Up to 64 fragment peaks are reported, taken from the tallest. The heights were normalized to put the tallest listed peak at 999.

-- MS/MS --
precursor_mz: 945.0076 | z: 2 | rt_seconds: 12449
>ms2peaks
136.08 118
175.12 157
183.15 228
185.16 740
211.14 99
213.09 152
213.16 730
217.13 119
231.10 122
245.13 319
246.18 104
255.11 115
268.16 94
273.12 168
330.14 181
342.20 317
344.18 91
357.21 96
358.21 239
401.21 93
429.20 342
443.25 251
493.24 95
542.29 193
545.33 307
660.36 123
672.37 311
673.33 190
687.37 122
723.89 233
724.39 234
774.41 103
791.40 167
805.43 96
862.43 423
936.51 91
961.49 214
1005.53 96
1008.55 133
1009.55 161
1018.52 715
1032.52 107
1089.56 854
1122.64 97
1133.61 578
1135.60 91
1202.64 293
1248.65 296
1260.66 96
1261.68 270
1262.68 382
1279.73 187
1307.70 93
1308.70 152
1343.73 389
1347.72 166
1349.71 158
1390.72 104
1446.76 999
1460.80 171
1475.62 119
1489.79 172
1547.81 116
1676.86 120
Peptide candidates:
1) [Carbamidomethyl]-NTGVLVDPSTLFDVQVK 0.40
Measured neutral mass: 1888.001 Da
Fragment matches:
246.18	y2
1133.61	y10
1248.65	y11
1347.72	y12
1460.80	y13
273.12	b2
330.14	b3
429.20	b4
542.29	b5
357.21	y3-NH3
255.11	b2-H2O
245.13	a2
401.21	a4

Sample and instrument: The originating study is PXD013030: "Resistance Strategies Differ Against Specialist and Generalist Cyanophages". Experimental condition: organism: Synechococcus; treatment: cyanophage infection. Proteolysis was carried out with trypsin. Run on Q Exactive, fragmented with HCD.